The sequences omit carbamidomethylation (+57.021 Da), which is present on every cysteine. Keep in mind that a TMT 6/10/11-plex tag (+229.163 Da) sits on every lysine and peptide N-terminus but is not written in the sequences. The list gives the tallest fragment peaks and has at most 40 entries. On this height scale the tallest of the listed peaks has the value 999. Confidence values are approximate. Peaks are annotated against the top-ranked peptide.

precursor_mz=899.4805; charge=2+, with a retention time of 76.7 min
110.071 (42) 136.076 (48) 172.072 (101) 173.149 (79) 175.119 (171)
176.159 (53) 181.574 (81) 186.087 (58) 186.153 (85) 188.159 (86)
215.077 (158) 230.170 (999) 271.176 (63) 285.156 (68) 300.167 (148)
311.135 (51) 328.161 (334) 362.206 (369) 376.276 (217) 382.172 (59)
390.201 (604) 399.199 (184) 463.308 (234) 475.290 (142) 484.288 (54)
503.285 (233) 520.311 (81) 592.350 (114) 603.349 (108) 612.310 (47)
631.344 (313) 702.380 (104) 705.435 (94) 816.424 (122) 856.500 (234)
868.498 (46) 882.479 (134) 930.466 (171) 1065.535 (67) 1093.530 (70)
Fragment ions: y1 +K (376.276) | y2 +S (463.308) | y3 +E (592.350) | y4 +L (705.435) | y5 +Y (868.498) | b1 +C (390.201) | b2 +L (503.285) | b3 +Q (631.344) | b4 +A (702.380) | b5 +N (816.424) | b6 +N (930.466) | b7 +Y (1093.530) | a1 (362.206) | a2 (475.290) | a3 (603.349) | a7 (1065.535) | AN internal (186.087) | imm Y (136.076) | tag ion (230.170)
Suggested sequence: CLQANNYLESK (99%)
PTMs: only the fixed ones
Formula: C72[13C]8H130N18[15N]2O24S
Calculated mass: 1796.9497 Da
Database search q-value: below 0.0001
Species: Mus musculus
Measured neutral mass: 1796.946 Da

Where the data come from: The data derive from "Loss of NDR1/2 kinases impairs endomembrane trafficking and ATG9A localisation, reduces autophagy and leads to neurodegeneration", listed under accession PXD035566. The sample was taken from Mus musculus. Experimental condition: strain: C57BL/6J background; material: hippocampus; time: postnatal day 20; extract: total proteome (phospho-enrichment flow-through), high-pH reversed-phase fraction; tmt mix: 5 control and 5 Ndr1/2 double knockout hippocampi; fraction: high-pH fraction 4. Enzyme: trypsin. MS instrument: Orbitrap Eclipse | fragmentation: HCD.